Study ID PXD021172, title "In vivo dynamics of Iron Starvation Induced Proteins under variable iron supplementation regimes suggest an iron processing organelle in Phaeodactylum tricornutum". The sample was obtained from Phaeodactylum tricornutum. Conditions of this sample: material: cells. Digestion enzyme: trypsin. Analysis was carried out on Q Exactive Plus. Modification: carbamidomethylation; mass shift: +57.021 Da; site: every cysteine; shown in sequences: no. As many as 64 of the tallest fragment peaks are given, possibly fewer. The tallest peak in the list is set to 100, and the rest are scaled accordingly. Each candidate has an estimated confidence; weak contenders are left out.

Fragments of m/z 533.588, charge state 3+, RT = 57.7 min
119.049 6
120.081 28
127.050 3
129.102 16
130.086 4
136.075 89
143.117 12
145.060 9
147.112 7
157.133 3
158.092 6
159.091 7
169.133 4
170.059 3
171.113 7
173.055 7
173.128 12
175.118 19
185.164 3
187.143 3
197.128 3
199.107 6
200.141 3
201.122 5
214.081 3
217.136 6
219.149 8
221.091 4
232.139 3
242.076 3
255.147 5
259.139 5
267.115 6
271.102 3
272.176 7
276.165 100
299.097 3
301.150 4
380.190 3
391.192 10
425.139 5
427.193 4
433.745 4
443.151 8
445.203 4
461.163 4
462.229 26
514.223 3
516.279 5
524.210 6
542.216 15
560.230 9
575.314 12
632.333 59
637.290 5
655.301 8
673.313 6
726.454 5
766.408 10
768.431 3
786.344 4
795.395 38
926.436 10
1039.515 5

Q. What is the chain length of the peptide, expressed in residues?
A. 16 residues.

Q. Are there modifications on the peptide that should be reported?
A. No.

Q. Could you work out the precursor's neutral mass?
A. 1597.742 Da, from (m/z − 1.00728) × 3.

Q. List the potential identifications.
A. DGSGSGVLMYGLADTR (99%)

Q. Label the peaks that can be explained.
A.
136.075  immonium Y
143.117  int. GL-CO
145.060  a2+
158.092  y1-NH3+
171.113  int. GL
173.055  b2+
175.118  y1+
221.091  int. YG
242.076  b3-H2O+
259.139  y2-NH3+
276.165  y2+
299.097  b4-H2O+
301.150  int. GSGV
391.192  y3+
443.151  b6-H2O+
445.203  y4-NH3+
461.163  b6+
462.229  y4+
542.216  b7-H2O+
560.230  b7+
575.314  y5+
632.333  y6+
655.301  b8-H2O+
673.313  b8+
786.344  b9-H2O+
795.395  y7+
926.436  y8+
1039.515  y9+

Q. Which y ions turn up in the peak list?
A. y1, y2, y3, y4, y5, y6, y7, y8 and y9.

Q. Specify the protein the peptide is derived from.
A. Iron starvation induced protein (ISIP2A, B7FYL2), residues 311 to 326.

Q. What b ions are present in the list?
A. b2, b6, b7 and b8.